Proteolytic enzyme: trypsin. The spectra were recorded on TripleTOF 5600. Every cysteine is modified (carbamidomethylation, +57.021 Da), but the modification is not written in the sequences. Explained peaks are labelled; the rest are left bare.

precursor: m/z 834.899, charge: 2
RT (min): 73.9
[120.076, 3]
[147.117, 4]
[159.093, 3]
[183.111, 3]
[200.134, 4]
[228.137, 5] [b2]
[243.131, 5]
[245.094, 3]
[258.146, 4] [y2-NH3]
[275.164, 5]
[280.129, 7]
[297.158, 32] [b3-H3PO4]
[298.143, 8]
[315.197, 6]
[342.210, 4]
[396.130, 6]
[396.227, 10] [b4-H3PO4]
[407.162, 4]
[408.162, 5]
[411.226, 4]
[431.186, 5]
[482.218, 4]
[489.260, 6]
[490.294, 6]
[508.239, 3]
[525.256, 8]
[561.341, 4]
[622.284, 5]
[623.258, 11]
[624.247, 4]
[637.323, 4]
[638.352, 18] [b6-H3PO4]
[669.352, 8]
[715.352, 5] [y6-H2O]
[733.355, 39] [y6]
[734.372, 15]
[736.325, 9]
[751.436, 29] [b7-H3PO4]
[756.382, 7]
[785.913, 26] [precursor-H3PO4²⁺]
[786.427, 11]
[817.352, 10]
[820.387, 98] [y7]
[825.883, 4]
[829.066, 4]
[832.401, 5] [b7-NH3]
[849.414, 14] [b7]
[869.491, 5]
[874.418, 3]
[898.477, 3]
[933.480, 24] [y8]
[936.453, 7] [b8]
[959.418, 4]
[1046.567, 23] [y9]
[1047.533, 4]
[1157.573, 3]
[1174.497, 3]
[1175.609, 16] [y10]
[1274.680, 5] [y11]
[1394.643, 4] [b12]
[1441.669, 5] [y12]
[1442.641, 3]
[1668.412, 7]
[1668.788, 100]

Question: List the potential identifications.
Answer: NLS[Phospho]VELLSPM[Oxidation]DVQK (firm, 99%)

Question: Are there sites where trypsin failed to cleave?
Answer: No, none.

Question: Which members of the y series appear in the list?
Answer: y6, y7, y8, y9, y10, y11 and y12.